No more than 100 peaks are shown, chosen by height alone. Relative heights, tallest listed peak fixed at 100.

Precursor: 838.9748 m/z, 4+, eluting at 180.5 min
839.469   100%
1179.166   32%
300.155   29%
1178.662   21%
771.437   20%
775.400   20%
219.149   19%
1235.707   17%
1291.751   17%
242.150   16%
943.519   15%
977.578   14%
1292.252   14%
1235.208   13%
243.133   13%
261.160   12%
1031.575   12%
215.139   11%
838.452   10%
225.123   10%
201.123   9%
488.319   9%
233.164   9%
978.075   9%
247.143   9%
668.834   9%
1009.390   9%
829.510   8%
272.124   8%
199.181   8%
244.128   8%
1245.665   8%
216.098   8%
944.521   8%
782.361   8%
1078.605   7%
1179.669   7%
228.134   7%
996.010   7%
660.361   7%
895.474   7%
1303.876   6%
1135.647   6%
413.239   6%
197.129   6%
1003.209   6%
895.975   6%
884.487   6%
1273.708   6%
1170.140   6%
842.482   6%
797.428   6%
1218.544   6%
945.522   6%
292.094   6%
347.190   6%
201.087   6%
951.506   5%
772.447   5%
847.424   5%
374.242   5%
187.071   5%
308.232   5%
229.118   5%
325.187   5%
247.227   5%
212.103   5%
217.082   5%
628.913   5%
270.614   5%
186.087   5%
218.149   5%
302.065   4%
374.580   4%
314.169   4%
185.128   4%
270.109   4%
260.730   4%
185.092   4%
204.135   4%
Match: LQTNASGVLISLSDGRLQLINKSDLIDVLTR
Chance of being right: 0.90
Molecular formula: C145H254N42O48
Theoretical neutral mass: 3351.8726 Da
Explained intensity: 31%
Cleavages seen: 10 of 30
Organism: Chlorobaculum tepidum
Measured neutral mass: 3351.870 Da
Residues the ladder does not order: L1-Q2, T3-V8, S11-L12, S13-D14, G15-I20, N21-K22, S23-D24, L25-D27, V28-R31
What each peak is:
int(ASG): 216.098
b(2)-NH3: 225.123
b(2): 242.150
int(SGV): 244.128
b(3)-H2O: 325.187
y(4): 488.319
y(7): 829.510
b(9): 884.487
y(17)²⁺: 977.578
y(17)²⁺ 13C: 978.075
y(9): 1031.575
y(19)²⁺: 1078.605
y(21)-NH3²⁺: 1170.140
y(21)²⁺: 1178.662
y(21)²⁺ 13C: 1179.166
y(21)²⁺ 13C2: 1179.669
y(22)²⁺: 1235.208
y(22)²⁺ 13C: 1235.707
y(11): 1273.708
y(23)²⁺: 1291.751
y(23)²⁺ 13C: 1292.252

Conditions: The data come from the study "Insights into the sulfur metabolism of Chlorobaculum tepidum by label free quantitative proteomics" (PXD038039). Sample species: Chlorobaculum tepidum TLS. Sample details: material: whole cell lysate; time: 40 hours post incubation. Protease used: trypsin. Fragmentation: HCD.